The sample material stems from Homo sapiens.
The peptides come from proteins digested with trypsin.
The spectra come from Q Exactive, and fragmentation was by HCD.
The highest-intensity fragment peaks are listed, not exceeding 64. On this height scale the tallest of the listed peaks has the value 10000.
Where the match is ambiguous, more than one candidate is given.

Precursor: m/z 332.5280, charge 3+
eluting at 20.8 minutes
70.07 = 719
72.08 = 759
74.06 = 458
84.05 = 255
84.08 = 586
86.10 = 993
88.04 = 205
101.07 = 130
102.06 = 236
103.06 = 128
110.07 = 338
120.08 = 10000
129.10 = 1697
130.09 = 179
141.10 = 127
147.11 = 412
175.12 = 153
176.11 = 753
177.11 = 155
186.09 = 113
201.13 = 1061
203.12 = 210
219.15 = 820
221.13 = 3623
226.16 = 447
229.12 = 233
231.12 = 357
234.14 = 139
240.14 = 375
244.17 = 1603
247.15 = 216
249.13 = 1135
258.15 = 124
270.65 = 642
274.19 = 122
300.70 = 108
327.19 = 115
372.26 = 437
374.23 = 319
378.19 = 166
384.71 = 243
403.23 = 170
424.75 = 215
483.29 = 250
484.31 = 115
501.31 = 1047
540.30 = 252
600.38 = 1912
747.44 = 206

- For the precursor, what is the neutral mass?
  M = (m/z − 1.00728) × 3 = 994.562 Da.

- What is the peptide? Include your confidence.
  1) FTFVEKPK (0.99)

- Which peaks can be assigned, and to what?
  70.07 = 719 P immonium
72.08 = 759 V immonium
74.06 = 458 y1^2
84.05 = 255 E-H2O immonium
84.08 = 586 K-NH3 immonium
86.10 = 993 unknown
88.04 = 205 unknown
101.07 = 130 unknown
102.06 = 236 E immonium
103.06 = 128 unknown
110.07 = 338 unknown
120.08 = 10000 F immonium
129.10 = 1697 y1-H2O
130.09 = 179 y1-NH3
141.10 = 127 unknown
147.11 = 412 y1
175.12 = 153 unknown
176.11 = 753 unknown
177.11 = 155 unknown
186.09 = 113 unknown
201.13 = 1061 internal VE-CO
203.12 = 210 unknown
219.15 = 820 internal FV-CO
221.13 = 3623 a2
226.16 = 447 y2-H2O
229.12 = 233 internal VE
231.12 = 357 b2-H2O
234.14 = 139 unknown
240.14 = 375 unknown
244.17 = 1603 y2
247.15 = 216 internal FV
249.13 = 1135 b2
258.15 = 124 unknown
270.65 = 642 unknown
274.19 = 122 unknown
300.70 = 108 y5^2
327.19 = 115 unknown
372.26 = 437 y3
374.23 = 319 y6^2
378.19 = 166 b3-H2O
384.71 = 243 unknown
403.23 = 170 unknown
424.75 = 215 y7^2
483.29 = 250 y4-H2O
484.31 = 115 unknown
501.31 = 1047 y4
540.30 = 252 unknown
600.38 = 1912 y5
747.44 = 206 unknown

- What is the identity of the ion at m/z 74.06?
  m/z 74.06 is identified as y1^2, representing the last residue (K), charge 2+.

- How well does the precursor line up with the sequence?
  Referenced to the computed m/z of 332.5235, the error is +13.4 ppm.

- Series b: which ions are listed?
  b2.